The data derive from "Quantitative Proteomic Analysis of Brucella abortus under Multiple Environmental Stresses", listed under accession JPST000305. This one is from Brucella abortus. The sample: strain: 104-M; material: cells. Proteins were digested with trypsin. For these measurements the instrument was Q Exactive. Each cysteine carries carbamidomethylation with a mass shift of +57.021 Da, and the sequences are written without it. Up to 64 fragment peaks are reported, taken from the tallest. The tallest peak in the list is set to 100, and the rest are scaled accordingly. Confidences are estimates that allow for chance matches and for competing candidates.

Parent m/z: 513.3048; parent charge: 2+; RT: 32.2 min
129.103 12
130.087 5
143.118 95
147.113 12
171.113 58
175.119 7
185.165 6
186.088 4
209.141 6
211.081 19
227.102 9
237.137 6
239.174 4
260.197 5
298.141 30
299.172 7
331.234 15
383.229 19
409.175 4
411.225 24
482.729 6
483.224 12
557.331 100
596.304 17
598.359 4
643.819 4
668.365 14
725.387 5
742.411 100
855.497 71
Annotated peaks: {"147.113": "y1", "260.197": "y2", "331.234": "y3", "557.331": "y5", "742.411": "y7", "855.497": "y8", "171.113": "b2", "129.103": "y1-H2O", "130.087": "y1-NH3", "668.365": "y6-NH3", "725.387": "y7-NH3", "143.118": "a2", "186.088": "int(GQ)", "227.102": "int(PE)", "298.141": "int(PEA)", "299.172": "int(IGQ)", "411.225": "int(PEAI)"}
Suggested sequence: AVIGQPEAIK (near certain)
PTMs: none
Molecular formula: C46H80N12O14
Calculated monoisotopic mass: 1024.5917 Da
Protein match: Dephospho-CoA kinase (coaE, Q57AI8)
Residues: 68-77
Observed mass: 1024.595 Da
Order not fixed by the main ion series: A1-V2, G4-Q5, P6-E7